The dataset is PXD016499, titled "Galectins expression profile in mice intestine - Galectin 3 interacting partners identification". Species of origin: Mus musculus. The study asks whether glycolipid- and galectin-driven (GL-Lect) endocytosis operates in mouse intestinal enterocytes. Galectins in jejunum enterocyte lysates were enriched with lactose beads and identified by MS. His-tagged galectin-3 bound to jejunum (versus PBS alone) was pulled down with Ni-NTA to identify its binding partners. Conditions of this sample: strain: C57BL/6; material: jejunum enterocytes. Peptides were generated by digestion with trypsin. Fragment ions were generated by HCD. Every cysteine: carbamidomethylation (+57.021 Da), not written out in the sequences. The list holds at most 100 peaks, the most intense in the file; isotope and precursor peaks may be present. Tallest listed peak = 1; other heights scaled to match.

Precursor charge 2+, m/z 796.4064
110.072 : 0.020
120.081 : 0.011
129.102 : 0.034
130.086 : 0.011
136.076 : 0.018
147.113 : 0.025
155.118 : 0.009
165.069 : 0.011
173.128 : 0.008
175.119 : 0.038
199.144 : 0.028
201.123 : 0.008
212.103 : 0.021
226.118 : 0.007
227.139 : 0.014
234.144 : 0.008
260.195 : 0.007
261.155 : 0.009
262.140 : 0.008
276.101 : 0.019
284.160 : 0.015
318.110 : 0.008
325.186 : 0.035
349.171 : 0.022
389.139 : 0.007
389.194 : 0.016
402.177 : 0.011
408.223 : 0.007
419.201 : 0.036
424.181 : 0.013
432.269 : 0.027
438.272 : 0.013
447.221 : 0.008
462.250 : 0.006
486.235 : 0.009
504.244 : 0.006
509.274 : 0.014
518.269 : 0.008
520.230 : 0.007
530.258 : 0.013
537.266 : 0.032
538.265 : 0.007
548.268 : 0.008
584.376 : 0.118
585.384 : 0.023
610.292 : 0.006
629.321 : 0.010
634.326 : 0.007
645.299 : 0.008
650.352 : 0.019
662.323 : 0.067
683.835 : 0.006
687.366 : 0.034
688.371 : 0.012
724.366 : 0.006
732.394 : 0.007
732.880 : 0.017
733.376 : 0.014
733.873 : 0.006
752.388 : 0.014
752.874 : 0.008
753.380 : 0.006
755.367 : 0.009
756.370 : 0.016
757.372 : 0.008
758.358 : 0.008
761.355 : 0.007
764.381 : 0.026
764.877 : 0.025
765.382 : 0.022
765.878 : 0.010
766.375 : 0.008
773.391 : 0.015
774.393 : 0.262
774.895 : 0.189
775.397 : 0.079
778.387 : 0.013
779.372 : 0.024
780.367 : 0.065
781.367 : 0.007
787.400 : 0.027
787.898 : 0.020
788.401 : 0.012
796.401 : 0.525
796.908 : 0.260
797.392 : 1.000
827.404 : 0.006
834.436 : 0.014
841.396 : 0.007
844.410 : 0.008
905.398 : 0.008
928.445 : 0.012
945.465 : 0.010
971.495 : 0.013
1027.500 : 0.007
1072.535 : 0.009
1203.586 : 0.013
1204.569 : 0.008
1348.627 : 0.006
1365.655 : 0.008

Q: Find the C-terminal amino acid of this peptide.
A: That is arginine (R).

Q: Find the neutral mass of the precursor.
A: (m/z − 1.00728) × 2 = 1590.798 Da.

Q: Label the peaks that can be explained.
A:
y1	175.12
y3	432.27
y6	773.39
y7	844.41
y8	945.47
y12	1365.66
y13^2+	732.88
b2	227.14
b3	284.16
b4	447.22
b5	548.27
y6-18	755.37
y6-17	756.37
y7-17	827.40
y8-17	928.45
y12-17	1348.63
y13-17^2+	724.37
b5-18	530.26
b6-18	629.32
b10-18	1027.50
a2	199.14
parent-18^2+	787.40
parent^2+	796.40
immonium Y	136.08
y13^2+ M+1	733.38
y13^2+ M+2	733.87
y6-17 M+1	757.37
parent-18^2+ M+1	787.90
parent-18^2+ M+2	788.40
parent^2+ M+1	796.91

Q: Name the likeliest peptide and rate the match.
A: (+26)-TVGYTVTAPEDTRR (good, 85%)